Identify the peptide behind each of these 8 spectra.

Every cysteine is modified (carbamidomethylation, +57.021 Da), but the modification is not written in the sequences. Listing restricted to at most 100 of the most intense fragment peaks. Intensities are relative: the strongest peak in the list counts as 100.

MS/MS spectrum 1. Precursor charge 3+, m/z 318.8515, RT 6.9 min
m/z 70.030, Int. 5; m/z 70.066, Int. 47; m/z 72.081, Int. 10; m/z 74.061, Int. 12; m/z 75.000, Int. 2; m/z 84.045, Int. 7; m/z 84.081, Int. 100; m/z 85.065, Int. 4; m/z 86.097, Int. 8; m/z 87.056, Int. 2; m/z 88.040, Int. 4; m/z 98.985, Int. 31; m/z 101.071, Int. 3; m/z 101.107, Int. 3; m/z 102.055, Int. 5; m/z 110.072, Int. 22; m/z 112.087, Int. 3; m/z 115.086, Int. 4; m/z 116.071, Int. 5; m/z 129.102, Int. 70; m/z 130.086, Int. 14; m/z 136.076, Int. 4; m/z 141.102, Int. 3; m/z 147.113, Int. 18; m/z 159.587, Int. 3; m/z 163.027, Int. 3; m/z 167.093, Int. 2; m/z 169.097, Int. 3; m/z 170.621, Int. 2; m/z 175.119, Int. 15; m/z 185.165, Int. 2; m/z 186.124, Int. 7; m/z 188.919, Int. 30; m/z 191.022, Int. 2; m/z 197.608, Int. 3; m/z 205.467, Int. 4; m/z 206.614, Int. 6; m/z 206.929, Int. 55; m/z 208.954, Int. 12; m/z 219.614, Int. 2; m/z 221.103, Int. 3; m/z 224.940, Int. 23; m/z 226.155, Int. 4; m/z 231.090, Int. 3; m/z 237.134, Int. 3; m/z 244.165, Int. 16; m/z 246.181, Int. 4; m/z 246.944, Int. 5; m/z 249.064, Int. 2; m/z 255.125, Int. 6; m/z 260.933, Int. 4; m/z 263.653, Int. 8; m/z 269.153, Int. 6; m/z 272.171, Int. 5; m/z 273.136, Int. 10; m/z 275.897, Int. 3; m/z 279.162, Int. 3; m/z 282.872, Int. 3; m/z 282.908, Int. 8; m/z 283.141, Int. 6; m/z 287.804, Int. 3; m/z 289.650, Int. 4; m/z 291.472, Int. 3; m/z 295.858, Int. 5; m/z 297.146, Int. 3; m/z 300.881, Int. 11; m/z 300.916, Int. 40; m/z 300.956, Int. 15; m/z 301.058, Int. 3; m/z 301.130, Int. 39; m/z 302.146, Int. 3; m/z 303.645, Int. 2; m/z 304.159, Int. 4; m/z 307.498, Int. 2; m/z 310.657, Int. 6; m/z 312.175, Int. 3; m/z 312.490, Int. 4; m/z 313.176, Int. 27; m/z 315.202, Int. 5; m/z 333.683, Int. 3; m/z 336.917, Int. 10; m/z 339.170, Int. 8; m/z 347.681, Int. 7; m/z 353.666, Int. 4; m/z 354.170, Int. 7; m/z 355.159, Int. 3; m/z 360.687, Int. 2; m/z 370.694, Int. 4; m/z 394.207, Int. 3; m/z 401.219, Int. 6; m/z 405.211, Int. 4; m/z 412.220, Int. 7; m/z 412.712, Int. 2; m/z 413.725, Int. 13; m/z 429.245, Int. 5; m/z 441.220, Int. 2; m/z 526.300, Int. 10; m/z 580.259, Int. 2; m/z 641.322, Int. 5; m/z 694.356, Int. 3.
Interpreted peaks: imm(P) (70.066), y1++ (74.061), imm(K-NH3) (84.081), imm(N) (87.056), imm(D) (88.040), a1 (101.107), y1-H2O (129.102), y1-NH3 (130.086), y1 (147.113), b2-NH3 (169.097), b2 (186.124), b4-NH3++ (206.614), y2-H2O (226.155), y2 (244.165), b5++ (263.653), internal PNA (283.141), precursor-NH3+++ (313.176), y3 (315.202), b7-NH3++ (347.681), y8-NH3++ (405.211), b4-NH3 (412.220), y8++ (413.725), b4 (429.245), b5 (526.300), y6 (641.322), b7-NH3 (694.356)
Candidates, best first:
* KGKDPNAPK (prob. 0.99)
Mods: none
Residues whose order the peaks leave open: none

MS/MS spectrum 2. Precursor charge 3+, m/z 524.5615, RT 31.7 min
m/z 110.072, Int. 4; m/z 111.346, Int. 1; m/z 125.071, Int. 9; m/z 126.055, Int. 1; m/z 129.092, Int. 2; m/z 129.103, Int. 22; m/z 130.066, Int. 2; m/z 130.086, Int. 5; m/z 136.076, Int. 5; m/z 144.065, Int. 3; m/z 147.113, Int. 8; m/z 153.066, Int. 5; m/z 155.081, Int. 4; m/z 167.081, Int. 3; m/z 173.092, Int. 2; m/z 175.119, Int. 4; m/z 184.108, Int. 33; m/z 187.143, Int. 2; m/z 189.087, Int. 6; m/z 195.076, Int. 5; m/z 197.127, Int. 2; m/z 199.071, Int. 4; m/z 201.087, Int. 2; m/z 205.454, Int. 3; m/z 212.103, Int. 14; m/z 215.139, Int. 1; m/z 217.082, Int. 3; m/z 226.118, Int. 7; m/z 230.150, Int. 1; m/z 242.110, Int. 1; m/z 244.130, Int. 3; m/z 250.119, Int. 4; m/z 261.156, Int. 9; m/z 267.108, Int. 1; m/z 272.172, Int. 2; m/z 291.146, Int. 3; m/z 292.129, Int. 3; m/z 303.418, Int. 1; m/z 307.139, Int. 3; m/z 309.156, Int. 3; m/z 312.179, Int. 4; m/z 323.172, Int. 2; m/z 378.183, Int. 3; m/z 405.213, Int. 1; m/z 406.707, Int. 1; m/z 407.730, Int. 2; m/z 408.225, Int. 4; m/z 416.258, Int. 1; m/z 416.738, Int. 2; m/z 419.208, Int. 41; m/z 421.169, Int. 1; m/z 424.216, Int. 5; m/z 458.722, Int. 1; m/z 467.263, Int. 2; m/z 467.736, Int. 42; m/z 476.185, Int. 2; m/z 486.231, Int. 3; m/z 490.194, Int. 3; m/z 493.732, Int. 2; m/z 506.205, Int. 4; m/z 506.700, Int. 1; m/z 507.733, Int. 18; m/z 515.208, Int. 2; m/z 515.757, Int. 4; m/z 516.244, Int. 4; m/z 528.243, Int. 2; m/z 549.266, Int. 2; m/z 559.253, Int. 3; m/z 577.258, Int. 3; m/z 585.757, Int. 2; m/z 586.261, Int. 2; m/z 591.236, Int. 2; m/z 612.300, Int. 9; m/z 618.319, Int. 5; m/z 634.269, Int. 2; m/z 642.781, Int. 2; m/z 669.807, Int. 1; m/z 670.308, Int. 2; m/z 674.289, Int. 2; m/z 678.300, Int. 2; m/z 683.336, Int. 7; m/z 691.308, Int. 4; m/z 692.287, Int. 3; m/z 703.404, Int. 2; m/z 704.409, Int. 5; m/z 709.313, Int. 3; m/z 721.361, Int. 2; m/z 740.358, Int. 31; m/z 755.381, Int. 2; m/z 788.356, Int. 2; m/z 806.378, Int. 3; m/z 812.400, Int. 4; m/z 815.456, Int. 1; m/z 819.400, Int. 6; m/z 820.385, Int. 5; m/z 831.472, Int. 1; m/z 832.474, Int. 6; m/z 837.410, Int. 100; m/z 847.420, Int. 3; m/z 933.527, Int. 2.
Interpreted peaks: imm(H) (110.072), y1 (175.119), a2 (189.087), b2-H2O (199.071), b2 (217.082), y8++ (406.707), y4 (416.258), y10++ (528.243), y11-NH3++ (577.258), y11++ (585.757), y11++ iso1 (586.261), y6 (618.319), y12-NH3++ (634.269), y12++ (642.781), y13++ (678.300), y7 (755.381), y8 (812.400)
Candidates, best first:
* DTANDNEGHSDGLAR (prob. 0.90)
Mods: none
Residues whose order the peaks leave open: D1-T2, N6-E7, S10-D11, G12-A14

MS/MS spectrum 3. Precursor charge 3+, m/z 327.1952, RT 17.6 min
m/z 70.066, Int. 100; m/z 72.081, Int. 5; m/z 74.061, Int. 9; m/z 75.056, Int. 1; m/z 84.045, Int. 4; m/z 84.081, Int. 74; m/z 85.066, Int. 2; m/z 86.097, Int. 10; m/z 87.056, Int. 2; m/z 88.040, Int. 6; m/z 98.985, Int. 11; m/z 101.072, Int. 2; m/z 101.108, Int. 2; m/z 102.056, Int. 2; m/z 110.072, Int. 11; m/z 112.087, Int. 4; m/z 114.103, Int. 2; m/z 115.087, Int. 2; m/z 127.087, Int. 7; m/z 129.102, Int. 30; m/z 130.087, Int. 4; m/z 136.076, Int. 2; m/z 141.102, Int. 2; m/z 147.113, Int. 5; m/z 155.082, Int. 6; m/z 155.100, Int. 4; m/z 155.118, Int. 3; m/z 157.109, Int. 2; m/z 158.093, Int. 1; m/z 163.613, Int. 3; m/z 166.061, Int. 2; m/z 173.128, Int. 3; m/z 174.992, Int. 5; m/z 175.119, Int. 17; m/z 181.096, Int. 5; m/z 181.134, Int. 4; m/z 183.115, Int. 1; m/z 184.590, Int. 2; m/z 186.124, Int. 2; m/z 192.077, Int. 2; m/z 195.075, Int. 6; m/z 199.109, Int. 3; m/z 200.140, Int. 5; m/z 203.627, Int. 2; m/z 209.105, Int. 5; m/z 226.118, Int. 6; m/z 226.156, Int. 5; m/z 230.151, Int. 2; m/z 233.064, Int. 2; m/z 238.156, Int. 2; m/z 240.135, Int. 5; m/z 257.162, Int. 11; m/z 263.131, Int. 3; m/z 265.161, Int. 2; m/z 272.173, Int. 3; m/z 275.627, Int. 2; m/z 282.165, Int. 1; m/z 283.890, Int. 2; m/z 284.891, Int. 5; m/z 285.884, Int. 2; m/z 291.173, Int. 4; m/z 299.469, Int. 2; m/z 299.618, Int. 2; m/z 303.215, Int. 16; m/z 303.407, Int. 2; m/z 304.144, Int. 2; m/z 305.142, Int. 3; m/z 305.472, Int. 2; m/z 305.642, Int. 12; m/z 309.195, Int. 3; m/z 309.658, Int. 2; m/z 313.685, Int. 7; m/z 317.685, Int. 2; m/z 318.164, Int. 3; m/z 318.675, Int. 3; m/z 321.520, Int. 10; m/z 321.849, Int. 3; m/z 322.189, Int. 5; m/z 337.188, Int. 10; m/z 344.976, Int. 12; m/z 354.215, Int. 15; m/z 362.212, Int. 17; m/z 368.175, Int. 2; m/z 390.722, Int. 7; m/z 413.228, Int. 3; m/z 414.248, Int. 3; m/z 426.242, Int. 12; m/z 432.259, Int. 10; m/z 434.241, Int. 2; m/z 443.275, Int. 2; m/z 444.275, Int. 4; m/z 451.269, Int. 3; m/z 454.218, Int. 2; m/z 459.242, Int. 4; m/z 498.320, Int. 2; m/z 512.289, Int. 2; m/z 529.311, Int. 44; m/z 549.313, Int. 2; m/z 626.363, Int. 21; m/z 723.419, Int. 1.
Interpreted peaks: imm(P) (70.066), imm(E-H2O) (84.045), imm(K-NH3) (84.081), a1 (101.108), imm(E) (102.056), imm(R-NH3) (112.087), internal GP-CO (127.087), internal GP (155.082), y1-H2O (157.109), y1-NH3 (158.093), y1 (175.119), b2-NH3 (183.115), b2 (200.140), internal AGP (226.118), b3-NH3 (240.135), b3 (257.162), y4++ (265.161), y2 (303.215), y5++ (313.685), precursor-NH3+++ (321.520), b4-NH3 (337.188), b4 (354.215), y6++ (362.212), y7++ (390.722), y3-H2O (414.248), y8++ (426.242), y3 (432.259), b5-NH3 (434.241), b5 (451.269), y4-NH3 (512.289), y4 (529.311), y5 (626.363), y6 (723.419)
Candidates, best first:
* KAGPPPEKR (prob. 0.99)
Mods: none
Residues whose order the peaks leave open: none

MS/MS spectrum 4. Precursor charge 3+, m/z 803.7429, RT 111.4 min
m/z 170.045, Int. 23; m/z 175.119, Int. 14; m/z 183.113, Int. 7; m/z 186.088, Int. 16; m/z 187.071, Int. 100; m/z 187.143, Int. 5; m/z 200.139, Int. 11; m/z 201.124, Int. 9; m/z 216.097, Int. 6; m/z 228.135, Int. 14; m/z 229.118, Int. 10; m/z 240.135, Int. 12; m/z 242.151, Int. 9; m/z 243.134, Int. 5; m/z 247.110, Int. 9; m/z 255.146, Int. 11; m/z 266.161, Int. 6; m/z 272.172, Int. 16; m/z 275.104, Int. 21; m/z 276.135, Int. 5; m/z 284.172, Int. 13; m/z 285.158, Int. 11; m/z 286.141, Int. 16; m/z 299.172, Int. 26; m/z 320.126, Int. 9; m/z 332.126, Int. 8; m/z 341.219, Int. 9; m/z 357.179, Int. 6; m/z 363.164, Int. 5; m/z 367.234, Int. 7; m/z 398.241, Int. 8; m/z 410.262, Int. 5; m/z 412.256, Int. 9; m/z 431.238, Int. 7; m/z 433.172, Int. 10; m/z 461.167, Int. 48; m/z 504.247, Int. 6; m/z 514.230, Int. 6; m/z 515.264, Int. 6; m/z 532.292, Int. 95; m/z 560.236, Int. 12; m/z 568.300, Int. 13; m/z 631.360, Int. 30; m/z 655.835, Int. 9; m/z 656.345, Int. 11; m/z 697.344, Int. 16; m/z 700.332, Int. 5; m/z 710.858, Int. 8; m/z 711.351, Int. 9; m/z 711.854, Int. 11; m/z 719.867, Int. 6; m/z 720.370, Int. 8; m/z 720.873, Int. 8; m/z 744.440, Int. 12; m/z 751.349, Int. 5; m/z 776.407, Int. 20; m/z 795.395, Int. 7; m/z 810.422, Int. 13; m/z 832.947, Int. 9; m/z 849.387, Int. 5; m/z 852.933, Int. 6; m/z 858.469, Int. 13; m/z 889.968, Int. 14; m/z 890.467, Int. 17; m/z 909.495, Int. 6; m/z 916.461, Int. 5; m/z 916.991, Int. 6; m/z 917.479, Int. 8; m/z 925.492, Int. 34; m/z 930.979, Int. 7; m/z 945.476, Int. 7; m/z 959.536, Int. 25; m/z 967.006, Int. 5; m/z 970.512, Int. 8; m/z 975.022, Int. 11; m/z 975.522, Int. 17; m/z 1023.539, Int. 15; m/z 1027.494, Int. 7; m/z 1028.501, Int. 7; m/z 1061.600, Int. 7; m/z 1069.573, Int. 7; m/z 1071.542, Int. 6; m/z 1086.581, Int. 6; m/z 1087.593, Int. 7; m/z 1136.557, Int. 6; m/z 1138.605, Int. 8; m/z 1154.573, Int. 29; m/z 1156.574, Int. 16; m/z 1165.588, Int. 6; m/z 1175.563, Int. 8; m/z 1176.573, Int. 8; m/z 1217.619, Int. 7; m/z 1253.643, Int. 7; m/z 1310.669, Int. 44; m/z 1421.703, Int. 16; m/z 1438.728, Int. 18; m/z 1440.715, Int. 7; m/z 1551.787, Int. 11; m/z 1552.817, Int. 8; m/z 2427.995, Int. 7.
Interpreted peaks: a2 (247.110), y2-H2O (266.161), b2 (275.104), y4-NH3++ (276.135), y2 (284.172), internal VAN (285.158), internal GEV (286.141), internal ANL (299.172), b3 (332.126), internal NLL (341.219), internal GEVA (357.179), internal VANL (398.241), internal ANLL (412.256), y3 (431.238), a4 (433.172), b4 (461.167), b5 (560.236), y4 (568.300), y11++ (655.835), y5 (697.344), y12-H2O++ (710.858), y12-NH3++ (711.351), y12-NH3++ iso1 (711.854), y12++ (719.867), y12++ iso1 (720.370), y12++ iso2 (720.873), y13++ (776.407), y6 (810.422), y14++ (832.947), y15++ (889.968), y15++ iso1 (890.467), y7 (909.495), y16-NH3++ (916.991), y16++ (925.492), y17++ (975.022), y17++ iso1 (975.522), y8 (1023.539), y9-H2O (1136.557), y9 (1154.573), b11 (1156.574), y10 (1253.643), y11 (1310.669), y12-NH3 (1421.703), y12 (1438.728), y13 (1551.787)
Candidates, best first:
* [Gln->pyro-Glu]-QYGEVANLLQGVMNVLEHFHK (prob. 0.99)
Mods: cyclisation to pyroglutamate on the N-terminus
Residues whose order the peaks leave open: Q1-Y2, H20-K21

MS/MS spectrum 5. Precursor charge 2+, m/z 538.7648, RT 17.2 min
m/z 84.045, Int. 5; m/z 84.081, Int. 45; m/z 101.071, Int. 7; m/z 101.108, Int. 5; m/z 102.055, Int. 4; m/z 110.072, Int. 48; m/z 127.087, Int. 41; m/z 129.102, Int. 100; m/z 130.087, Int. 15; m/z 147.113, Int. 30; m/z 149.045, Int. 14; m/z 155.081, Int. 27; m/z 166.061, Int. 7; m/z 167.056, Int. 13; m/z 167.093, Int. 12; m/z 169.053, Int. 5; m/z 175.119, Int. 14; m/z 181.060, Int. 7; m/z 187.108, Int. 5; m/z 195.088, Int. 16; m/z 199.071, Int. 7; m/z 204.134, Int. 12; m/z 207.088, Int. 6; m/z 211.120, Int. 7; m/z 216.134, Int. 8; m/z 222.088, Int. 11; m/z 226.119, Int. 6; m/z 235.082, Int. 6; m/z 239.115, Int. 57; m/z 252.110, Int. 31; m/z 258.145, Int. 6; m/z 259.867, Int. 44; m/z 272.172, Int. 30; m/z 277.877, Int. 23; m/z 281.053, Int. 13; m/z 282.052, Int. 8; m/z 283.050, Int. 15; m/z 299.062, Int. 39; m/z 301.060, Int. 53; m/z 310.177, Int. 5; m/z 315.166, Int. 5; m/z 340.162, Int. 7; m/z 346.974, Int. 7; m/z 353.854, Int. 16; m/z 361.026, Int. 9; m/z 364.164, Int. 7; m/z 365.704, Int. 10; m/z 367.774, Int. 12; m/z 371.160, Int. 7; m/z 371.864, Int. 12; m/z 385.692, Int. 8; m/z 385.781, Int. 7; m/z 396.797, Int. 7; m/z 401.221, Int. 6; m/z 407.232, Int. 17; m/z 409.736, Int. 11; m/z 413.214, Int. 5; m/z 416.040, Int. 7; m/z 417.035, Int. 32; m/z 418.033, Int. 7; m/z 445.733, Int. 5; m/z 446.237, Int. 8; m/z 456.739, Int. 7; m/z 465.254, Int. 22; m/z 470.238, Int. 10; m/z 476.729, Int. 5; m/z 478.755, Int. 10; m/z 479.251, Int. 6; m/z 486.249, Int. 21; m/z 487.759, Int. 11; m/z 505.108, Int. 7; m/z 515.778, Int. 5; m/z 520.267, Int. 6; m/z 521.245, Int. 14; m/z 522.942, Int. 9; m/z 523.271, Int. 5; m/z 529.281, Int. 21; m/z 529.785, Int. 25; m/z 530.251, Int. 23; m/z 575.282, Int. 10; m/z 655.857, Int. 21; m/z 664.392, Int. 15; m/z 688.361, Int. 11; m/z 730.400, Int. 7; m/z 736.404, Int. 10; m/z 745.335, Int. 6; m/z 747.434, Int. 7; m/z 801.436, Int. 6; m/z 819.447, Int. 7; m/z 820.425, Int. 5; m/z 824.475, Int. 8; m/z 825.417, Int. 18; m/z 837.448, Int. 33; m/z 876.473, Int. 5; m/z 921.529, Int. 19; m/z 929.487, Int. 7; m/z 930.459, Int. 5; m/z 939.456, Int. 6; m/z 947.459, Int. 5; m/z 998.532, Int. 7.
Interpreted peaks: imm(E-H2O) (84.045), imm(K-NH3) (84.081), imm(Q) (101.071), imm(K) (101.108), imm(E) (102.055), imm(H) (110.072), y1-H2O (129.102), y1-NH3 (130.087), y1 (147.113), y2-NH3 (187.108), y2 (204.134), b2-NH3 (235.082), b2 (252.110), y3-NH3 (315.166), b6-H2O++ (364.164), b3-H2O (371.160), y7++ (413.214), y4 (446.237), y8++ (470.238), precursor-NH3++ (530.251), y5 (575.282), y6 (688.361), b6 (745.335), y7 (825.417), y8 (939.456)
Candidates, best first:
* HNHLENQGK (prob. 0.99)
Mods: none
Residues whose order the peaks leave open: none

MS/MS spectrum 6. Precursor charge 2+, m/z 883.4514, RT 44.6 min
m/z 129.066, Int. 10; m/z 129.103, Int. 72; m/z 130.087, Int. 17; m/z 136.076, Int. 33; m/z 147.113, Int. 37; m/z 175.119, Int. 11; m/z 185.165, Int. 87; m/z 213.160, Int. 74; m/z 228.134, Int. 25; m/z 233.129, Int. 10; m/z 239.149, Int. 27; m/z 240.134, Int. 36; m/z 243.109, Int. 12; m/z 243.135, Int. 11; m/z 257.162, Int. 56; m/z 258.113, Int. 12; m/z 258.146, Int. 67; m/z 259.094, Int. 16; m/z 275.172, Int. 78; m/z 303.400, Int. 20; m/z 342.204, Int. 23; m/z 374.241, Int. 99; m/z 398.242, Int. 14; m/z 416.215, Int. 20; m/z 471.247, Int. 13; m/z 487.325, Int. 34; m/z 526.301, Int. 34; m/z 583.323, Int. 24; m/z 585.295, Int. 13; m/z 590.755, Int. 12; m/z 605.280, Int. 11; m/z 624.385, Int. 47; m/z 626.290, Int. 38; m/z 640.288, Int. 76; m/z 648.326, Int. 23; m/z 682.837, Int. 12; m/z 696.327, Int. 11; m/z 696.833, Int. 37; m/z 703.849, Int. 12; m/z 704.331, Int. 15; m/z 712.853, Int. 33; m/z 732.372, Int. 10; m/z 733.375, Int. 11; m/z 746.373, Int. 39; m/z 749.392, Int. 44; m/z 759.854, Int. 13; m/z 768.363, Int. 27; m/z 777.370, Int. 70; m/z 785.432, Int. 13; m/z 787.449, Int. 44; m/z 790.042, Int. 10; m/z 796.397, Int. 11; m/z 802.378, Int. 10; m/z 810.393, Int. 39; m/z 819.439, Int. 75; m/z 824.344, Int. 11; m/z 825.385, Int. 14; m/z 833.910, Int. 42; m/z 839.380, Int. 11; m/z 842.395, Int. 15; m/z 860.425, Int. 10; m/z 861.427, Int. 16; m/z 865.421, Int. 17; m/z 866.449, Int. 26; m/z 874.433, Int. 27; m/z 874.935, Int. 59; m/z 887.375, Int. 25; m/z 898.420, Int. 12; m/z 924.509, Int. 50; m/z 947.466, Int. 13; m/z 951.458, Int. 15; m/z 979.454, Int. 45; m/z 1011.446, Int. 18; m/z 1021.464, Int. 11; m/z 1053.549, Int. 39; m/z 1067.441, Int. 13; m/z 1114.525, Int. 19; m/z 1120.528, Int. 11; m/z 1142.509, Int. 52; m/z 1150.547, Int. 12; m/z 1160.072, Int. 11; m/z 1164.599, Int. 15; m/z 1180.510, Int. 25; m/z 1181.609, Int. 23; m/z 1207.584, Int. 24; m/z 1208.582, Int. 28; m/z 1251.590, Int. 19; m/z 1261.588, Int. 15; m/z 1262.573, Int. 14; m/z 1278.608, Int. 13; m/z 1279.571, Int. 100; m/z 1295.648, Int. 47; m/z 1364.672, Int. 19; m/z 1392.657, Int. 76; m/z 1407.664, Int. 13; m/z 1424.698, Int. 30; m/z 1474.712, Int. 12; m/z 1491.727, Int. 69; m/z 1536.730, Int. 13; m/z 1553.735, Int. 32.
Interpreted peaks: y1-H2O (129.103), y1-NH3 (130.087), imm(Y) (136.076), y1 (147.113), a2 (185.165), b2 (213.160), internal VQ (228.134), internal NQ (243.109), internal LE (243.135), y2-H2O (257.162), y2-NH3 (258.146), internal EE (259.094), y2 (275.172), b3 (342.204), y3 (374.241), b4 (471.247), y4 (487.325), b5 (585.295), y5 (624.385), b10++ (640.288), y10++ (648.326), b6-NH3 (696.327), b11++ (696.833), y11-H2O++ (703.849), y11-NH3++ (704.331), y11++ (712.853), b12++ (746.373), y12-H2O++ (768.363), y12++ (777.370), y6 (787.449), b13++ (810.393), y13++ (833.910), b7 (842.395), precursor-H2O++ (874.433), precursor-NH3++ (874.935), y7 (924.509), a8 (951.458), b8 (979.454), y8 (1053.549), a9 (1114.525), b9 (1142.509), y9 (1181.609), b10 (1279.571), y10 (1295.648), b11 (1392.657), y11-NH3 (1407.664), y11 (1424.698), b12-NH3 (1474.712), b12 (1491.727), y12-NH3 (1536.730), y12 (1553.735)
Candidates, best first:
* VLEENQEHYHIVQK (prob. 0.99)
Mods: none
Residues whose order the peaks leave open: none

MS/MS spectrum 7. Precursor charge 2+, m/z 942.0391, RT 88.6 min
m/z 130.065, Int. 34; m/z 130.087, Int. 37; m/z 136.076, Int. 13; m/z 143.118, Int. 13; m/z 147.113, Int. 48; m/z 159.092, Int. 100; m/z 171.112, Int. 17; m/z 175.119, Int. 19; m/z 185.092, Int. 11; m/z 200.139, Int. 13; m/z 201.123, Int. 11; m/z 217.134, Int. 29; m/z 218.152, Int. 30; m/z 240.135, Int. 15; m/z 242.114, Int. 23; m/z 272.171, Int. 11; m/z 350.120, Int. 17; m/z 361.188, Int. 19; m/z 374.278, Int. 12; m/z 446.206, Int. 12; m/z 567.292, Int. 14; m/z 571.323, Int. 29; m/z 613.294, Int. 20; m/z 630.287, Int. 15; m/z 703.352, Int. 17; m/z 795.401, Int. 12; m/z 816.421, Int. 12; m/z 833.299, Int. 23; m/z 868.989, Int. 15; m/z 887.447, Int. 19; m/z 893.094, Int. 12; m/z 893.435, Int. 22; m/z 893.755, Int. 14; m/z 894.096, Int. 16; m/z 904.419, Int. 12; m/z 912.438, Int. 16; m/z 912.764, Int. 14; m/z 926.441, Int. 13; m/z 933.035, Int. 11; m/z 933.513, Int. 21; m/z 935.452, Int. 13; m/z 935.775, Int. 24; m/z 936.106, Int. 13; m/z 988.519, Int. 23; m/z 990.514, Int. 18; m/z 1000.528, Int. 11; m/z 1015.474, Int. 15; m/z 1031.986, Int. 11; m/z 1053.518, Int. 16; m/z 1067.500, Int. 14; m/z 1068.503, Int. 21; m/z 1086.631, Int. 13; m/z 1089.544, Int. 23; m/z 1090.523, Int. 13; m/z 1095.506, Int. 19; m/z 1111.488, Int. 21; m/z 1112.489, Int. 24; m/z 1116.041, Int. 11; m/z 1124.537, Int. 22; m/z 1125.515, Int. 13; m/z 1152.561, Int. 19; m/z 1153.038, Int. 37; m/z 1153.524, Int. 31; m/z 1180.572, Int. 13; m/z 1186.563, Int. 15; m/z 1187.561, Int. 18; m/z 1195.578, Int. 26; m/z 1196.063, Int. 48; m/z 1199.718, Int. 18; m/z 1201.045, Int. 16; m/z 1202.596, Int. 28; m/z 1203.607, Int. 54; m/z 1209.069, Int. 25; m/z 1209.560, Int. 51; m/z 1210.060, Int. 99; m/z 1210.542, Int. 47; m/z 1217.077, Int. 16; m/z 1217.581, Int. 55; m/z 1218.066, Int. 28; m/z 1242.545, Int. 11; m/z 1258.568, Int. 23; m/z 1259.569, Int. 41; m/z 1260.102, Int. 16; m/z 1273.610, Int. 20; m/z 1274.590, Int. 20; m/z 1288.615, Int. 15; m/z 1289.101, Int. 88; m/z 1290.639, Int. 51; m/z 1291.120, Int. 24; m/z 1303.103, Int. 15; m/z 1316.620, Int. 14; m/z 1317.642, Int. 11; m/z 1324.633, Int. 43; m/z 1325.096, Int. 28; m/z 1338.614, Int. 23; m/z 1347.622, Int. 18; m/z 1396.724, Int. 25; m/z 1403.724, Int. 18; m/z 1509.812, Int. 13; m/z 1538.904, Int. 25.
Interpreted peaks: y1-NH3 (130.087), y1 (147.113), b2-H2O (240.135), y3 (374.278), b15++ (868.989), precursor-H2O++ (933.035), y9 (1086.631), y10 (1199.718), b12 (1396.724), b13 (1509.812), y13 (1538.904)
Candidates, best first:
* KESPELLELIEDLKVK (prob. 0.90)
Mods: none
Residues whose order the peaks leave open: K1-S3, P4-L6, E8-D12, K14-V15

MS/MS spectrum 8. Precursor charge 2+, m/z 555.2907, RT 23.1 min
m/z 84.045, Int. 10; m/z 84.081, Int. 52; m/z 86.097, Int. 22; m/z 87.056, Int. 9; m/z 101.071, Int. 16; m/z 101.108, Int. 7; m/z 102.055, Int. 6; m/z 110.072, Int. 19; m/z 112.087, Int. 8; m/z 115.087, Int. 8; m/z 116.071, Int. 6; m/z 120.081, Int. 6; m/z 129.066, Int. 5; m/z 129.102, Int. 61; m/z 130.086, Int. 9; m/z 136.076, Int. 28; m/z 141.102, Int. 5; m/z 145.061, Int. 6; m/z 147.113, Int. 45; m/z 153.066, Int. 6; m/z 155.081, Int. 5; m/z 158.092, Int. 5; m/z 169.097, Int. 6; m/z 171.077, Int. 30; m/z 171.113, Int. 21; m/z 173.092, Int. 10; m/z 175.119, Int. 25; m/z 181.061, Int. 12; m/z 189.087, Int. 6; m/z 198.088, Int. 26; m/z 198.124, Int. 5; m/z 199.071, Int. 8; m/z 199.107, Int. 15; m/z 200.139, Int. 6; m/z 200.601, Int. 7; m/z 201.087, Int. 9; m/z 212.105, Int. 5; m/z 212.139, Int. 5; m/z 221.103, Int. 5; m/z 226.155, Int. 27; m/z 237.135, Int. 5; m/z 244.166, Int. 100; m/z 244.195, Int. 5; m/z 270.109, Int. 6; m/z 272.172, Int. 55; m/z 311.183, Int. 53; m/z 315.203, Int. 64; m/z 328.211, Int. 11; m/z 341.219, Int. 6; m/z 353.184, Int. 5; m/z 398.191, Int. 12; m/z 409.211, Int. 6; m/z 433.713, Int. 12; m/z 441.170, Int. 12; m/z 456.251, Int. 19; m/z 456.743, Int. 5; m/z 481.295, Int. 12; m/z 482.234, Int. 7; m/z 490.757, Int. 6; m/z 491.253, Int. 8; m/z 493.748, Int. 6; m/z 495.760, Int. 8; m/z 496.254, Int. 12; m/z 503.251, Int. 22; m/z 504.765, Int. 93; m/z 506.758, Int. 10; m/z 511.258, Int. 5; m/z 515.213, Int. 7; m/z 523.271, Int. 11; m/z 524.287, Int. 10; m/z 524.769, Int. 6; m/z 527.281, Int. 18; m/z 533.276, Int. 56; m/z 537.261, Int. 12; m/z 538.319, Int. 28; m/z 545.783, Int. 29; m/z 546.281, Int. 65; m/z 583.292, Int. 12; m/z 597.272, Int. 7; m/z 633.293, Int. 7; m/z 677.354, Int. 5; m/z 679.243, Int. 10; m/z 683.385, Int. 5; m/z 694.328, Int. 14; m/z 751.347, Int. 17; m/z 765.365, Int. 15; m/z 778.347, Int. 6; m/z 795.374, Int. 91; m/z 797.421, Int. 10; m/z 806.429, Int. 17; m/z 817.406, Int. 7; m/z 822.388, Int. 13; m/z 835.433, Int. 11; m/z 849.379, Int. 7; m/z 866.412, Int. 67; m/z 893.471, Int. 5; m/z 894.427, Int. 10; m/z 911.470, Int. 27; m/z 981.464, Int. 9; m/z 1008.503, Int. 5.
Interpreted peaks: imm(K-NH3) (84.081), imm(N) (87.056), imm(K) (101.108), imm(R-NH3) (112.087), y1-H2O (129.102), y1-NH3 (130.086), internal AP-CO (141.102), y1 (147.113), internal AP (169.097), a2 (171.113), b2 (199.107), internal PN (212.105), y2-H2O (226.155), y2 (244.166), y3 (315.203), b7++ (398.191), b8++ (433.713), b9++ (482.234), y9-H2O++ (495.760), y9-NH3++ (496.254), y9++ (504.765), y5 (527.281), precursor-H2O++ (546.281), b5 (583.292), y6 (683.385), internal PNNRPD (694.328), b7-NH3 (778.347), b7 (795.374), y7 (797.421), b8-NH3 (849.379), b8 (866.412), y8-H2O (893.471), y8 (911.470)
Candidates, best first:
* TPNNRPDAPK (prob. 0.99)
Mods: none
Residues whose order the peaks leave open: P6-D7

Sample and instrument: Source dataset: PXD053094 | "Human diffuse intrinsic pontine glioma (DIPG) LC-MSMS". Organism of origin: Homo sapiens. Sample conditions: material: anti-Flag immunoprecipitate from whole-cell lysate; extract: Flag affinity pull-down, SDS-PAGE gel bands. The enzyme used for digestion was trypsin. Spectra from Q Exactive HF, fragmentation method HCD.